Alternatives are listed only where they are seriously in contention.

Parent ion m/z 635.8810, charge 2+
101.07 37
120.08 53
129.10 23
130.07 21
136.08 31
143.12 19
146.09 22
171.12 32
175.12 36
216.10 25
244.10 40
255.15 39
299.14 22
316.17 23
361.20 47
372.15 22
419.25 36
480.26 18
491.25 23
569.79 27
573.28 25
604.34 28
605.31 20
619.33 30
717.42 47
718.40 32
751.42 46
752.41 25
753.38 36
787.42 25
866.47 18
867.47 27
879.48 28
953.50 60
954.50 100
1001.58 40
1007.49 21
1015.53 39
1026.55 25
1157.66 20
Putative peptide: IGVGNIILETNK
Estimated probability: 99%
Formula: C56H99N15O18
Calculated mass: 1269.7293 Da
Error: +14.3 ppm
Bond coverage: 6 of 11
Measured neutral mass: 1269.747 Da
Stretches of unproven order: G4-I6, E9-K12
Explained peaks:
| m/z | ion |
|---|---|
| 491.25 | y4 |
| 604.34 | y5 |
| 717.42 | y6 |
| 1001.58 | y9 |
| 1157.66 | y11 |
| 171.12 | b2 |
| 129.10 | y1-H2O |
| 143.12 | a2 |
Probably mixed in: NEFQSALSFAR (2+), giving y1 175.12, b2 244.10, y4 480.26, y7 751.42, y8 879.48, y9 1026.55

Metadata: Proteolysis: trypsin. The fragmentation method was HCD, and the measurements were made on Q Exactive HF-X.